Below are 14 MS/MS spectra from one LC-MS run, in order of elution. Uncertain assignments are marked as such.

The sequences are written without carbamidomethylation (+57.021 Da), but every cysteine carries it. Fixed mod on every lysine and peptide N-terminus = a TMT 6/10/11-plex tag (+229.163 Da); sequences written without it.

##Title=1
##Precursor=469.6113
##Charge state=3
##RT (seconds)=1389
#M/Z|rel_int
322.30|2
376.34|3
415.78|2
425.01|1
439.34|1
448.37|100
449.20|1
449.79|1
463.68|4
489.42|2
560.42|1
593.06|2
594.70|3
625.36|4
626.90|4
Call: RQEGM(ox)ALK - low, 60%; alternatively RQEGM(ox)AIK - very low, 30%
The sequence fits with Ile and with Leu.
Peak assignments (top candidate): 376.34 (y1); 322.30 (b3++); 625.36 (b3-H2O); 463.68 (precursor-H2O+++)

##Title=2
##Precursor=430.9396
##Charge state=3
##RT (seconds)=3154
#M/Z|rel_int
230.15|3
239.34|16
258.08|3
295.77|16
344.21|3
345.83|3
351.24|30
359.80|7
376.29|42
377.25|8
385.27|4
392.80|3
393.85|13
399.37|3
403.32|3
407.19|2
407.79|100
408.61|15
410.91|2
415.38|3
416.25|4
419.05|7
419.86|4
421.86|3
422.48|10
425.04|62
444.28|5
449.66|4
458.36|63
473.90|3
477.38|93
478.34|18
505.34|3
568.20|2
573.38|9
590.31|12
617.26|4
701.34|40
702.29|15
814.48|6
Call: TLEQITK - moderate, 80%
Peak assignments: 376.29 (y1); 477.38 (y2); 239.34 (y2++); 590.31 (y3); 295.77 (y3++); 359.80 (y4++); 444.28 (b2); 573.38 (b3); 701.34 (b4); 814.48 (b5); 407.79 (b5++); 458.36 (b6++); 425.04 (precursor-H2O+++); 377.25 (y1 iso1); 478.34 (y2 iso1); 702.29 (b4 iso1)

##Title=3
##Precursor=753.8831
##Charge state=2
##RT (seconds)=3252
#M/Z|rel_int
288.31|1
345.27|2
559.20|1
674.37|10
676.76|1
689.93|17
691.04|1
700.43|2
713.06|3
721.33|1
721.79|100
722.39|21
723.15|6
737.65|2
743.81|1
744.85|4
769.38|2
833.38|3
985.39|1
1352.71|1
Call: DLTDYM(ox)M(ox)K - high, 90%
PTMs: oxidation on M6 and oxidation on M7 | Cleavages seen: 2 of 7
Peak assignments: 833.38 (y4); 345.27 (b1); 674.37 (b4); 744.85 (precursor-H2O++)

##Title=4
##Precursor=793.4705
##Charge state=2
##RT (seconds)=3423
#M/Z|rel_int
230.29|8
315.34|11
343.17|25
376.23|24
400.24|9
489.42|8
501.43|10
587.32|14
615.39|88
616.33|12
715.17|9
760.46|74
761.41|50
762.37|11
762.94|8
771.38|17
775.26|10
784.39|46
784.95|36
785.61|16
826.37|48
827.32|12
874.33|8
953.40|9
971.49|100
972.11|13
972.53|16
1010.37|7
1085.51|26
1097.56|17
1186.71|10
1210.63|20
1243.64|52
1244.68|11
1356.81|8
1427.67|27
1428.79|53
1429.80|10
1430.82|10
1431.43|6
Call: IGTNPNPSSLK - very high, 99%
PTMs: only the fixed ones | Cleavages seen: 9 of 10
Peak assignments: 376.23 (y1); 489.42 (y2); 760.46 (y5); 874.33 (y6); 971.49 (y7); 1085.51 (y8); 1186.71 (y9); 1243.64 (y10); 343.17 (b1); 400.24 (b2); 501.43 (b3); 615.39 (b4); 826.37 (b6); 1010.37 (b8); 1097.56 (b9); 1210.63 (b10); 315.34 (a1); 587.32 (a4); 784.39 (precursor-H2O++); 616.33 (b4 iso1); 827.32 (b6 iso1); 1244.68 (y10 iso1)

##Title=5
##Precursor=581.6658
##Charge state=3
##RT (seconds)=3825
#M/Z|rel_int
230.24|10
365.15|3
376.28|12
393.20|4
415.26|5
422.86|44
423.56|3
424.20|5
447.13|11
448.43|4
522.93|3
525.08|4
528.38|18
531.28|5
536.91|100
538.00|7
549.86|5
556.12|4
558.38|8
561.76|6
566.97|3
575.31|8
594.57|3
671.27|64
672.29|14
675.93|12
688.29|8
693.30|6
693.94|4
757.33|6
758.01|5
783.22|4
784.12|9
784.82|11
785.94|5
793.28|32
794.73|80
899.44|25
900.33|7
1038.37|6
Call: YYDLDRLQAK - very high, 99%
PTMs: only the fixed ones | Cleavages seen: 9 of 9
Peak assignments: 376.28 (y1); 447.13 (y2); 575.31 (y3); 688.29 (y4); 422.86 (y5++); 536.91 (y7++); 594.57 (y8++); 393.20 (b1); 556.12 (b2); 671.27 (b3); 784.12 (b4); 899.44 (b5); 558.38 (y3-NH3); 365.15 (a1); 528.38 (b6++ or a2); 672.29 (b3 iso1); 900.33 (b5 iso1)

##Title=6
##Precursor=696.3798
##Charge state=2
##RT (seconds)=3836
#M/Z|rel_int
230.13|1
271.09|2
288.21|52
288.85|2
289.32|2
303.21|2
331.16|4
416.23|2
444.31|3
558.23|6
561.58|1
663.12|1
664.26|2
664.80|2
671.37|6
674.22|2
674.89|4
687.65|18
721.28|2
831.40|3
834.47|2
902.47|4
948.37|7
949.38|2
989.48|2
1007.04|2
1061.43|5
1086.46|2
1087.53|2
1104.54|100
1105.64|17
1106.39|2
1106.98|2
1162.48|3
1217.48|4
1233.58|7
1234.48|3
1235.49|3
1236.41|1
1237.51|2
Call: TINICASDLR - very high, 99%
PTMs: only the fixed ones | Cleavages seen: 9 of 9
Peak assignments: 288.21 (y2); 721.28 (y6); 948.37 (y8); 1061.43 (y9); 331.16 (b1); 444.31 (b2); 558.23 (b3); 671.37 (b4); 831.40 (b5); 902.47 (b6); 989.48 (b7); 1104.54 (b8); 1217.48 (b9); 271.09 (y2-NH3); 1086.46 (b8-H2O); 303.21 (a1); 416.23 (a2); 687.65 (precursor-H2O++); 949.38 (y8 iso1); 1105.64 (b8 iso1)

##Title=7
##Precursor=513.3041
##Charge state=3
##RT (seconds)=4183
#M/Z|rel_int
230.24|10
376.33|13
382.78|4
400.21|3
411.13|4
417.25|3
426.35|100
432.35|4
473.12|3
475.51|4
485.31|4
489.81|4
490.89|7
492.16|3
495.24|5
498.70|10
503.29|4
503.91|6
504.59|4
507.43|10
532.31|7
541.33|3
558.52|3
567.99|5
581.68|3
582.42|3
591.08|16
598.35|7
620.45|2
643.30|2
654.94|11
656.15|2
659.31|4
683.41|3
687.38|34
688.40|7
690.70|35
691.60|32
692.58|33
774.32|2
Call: unidentified

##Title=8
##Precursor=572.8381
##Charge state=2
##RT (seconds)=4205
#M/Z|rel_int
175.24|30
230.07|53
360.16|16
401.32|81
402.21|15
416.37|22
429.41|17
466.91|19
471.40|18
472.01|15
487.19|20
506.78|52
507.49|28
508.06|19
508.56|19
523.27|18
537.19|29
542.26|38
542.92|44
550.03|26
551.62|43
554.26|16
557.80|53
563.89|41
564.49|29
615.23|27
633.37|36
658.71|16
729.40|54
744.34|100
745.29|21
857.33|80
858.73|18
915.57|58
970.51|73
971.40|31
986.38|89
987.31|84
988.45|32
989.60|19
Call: WAQEILR - high, 85%
PTMs: only the fixed ones | Cleavages seen: 6 of 6
Peak assignments: 175.24 (y1); 401.32 (y3); 729.40 (y6); 416.37 (b1); 487.19 (b2); 615.23 (b3); 744.34 (b4); 857.33 (b5); 970.51 (b6); 563.89 (precursor-H2O++); 402.21 (y3 iso1); 745.29 (b4 iso1); 971.40 (b6 iso1)

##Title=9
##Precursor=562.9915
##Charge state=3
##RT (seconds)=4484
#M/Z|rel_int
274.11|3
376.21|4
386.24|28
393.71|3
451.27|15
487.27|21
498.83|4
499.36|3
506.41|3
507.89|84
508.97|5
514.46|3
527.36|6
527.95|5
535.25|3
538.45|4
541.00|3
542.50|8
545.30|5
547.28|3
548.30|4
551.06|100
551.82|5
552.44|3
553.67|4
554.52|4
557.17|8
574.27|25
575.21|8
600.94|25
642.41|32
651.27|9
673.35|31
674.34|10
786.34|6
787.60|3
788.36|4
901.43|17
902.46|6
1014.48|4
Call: LATSEGLIVSTPNR - high, 90%
PTMs: only the fixed ones | Cleavages seen: 6 of 13
Peak assignments: 386.24 (y3); 487.27 (y4); 574.27 (y5); 673.35 (y6); 786.34 (y7); 393.71 (y7++); 788.36 (b6); 901.43 (b7); 451.27 (b7++); 1014.48 (b8); 507.89 (b8++); 600.94 (b10++); 651.27 (b11++); 498.83 (b8-H2O++); 548.30 (b9-H2O++); 642.41 (b11-H2O++); 575.21 (y5 iso1); 674.34 (y6 iso1); 902.46 (b7 iso1)

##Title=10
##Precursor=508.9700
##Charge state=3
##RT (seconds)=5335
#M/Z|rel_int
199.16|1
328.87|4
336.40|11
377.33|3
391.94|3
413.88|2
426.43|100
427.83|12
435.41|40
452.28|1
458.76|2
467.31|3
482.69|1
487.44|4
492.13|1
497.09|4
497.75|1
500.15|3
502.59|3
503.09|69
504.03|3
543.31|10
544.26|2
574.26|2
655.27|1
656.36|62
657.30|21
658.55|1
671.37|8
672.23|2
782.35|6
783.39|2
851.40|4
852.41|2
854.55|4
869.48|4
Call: ELAIPTPSALQR - high, 85%
PTMs: only the fixed ones | Cleavages seen: 4 of 11
Peak assignments: 574.26 (y5); 671.37 (y6); 336.40 (y6++); 869.48 (y8); 435.41 (y8++); 543.31 (b3); 656.36 (b4); 854.55 (b6); 427.83 (b6++); 851.40 (y8-H2O); 426.43 (y8-H2O++); 467.31 (b7-H2O++); 503.09 (precursor-H2O+++); 544.26 (b3 iso1); 657.30 (b4 iso1); 672.23 (y6 iso1); 852.41 (y8-H2O iso1)

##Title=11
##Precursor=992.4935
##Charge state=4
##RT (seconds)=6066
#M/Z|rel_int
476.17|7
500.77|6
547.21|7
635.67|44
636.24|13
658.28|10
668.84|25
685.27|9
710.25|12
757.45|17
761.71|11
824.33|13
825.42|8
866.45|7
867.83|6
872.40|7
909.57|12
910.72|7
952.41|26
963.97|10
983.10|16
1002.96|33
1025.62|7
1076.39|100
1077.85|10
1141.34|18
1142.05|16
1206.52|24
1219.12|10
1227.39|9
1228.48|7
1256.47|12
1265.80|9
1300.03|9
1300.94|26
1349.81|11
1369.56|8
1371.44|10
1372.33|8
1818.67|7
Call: ADELVNGAAQAVYNKFPYTTQM(ox)QGANYASDVR - high, 90%
PTMs: oxidation on M22 | Cleavages seen: 13 of 31
Peak assignments: 476.17 (y4); 547.21 (y5); 710.25 (y6); 824.33 (y7); 952.41 (y9); 1227.39 (y11); 909.57 (y16++); 983.10 (y17++); 1300.03 (y20++); 1349.81 (y21++); 658.28 (b4); 757.45 (b5); 635.67 (b11++); 1256.47 (b19++); 825.42 (y7 iso1); 1228.48 (y11 iso1)

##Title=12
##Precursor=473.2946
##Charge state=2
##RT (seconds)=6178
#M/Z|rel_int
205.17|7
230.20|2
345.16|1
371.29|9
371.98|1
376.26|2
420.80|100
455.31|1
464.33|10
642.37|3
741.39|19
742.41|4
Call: DILAVVS - moderate, 80%
Peak assignments: 205.17 (y2); 345.16 (b1); 642.37 (b4); 741.39 (b5); 464.33 (precursor-H2O++); 742.41 (b5 iso1)

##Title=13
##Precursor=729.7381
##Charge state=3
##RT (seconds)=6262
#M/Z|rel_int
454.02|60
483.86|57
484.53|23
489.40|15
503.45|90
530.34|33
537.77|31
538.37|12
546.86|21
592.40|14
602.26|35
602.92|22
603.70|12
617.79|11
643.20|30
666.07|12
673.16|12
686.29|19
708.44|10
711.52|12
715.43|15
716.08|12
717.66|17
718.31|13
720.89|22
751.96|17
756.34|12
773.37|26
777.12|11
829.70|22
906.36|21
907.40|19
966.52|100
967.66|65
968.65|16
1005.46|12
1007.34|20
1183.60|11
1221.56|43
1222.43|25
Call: SNAFQEVSEPIIIQNLR - high, 90%
PTMs: only the fixed ones | Cleavages seen: 7 of 16
Peak assignments: 530.34 (y4); 643.20 (y5); 756.34 (y6); 966.52 (y8); 483.86 (y8++); 906.36 (b6); 1005.46 (b7); 546.86 (b8++); 1221.56 (b9); 773.37 (b12++); 829.70 (b13++); 537.77 (b8-H2O++); 602.26 (b9-H2O++); 967.66 (y8 iso1); 1222.43 (b9 iso1)

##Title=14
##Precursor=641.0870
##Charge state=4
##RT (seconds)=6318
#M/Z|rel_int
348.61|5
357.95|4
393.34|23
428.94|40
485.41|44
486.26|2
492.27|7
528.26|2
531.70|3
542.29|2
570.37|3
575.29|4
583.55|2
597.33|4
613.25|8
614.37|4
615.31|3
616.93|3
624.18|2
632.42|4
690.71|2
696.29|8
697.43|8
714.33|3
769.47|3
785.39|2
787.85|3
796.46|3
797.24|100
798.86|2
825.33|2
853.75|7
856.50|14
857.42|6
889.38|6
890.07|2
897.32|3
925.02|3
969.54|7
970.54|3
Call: ANLSVAALPVDQEQAEGFGLM(ox)R - high, 90%
PTMs: oxidation on M21 | Cleavages seen: 8 of 21
Peak assignments: 492.27 (y4); 825.33 (y7); 797.24 (y14++); 528.26 (b3); 714.33 (b5); 785.39 (b6); 393.34 (b6++); 856.50 (b7); 428.94 (b7++); 969.54 (b8); 485.41 (b8++); 769.47 (b13++); 597.33 (b4-H2O); 857.42 (b7 iso1); 970.54 (b8 iso1)

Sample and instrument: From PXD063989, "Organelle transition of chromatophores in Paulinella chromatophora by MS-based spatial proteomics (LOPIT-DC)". Biological source: Paulinella chromatophora. Bead-beating lysis, differential centrifugation into 10 fractions plus lysate; protein aggregation capture with trypsin digestion; TMT 11-plex labelling and pooling; 8 peptide fractions by BioSPE PepFrac tips; Orbitrap Fusion Lumos. Conditions of this sample: material: cells; channels: 10 differential centrifugation fractions plus whole cell lysate. The proteins underwent trypsin digestion. These are CID spectra acquired on Orbitrap Fusion Lumos. Low-resolution MS/MS; allow 0.5 m/z on fragment masses.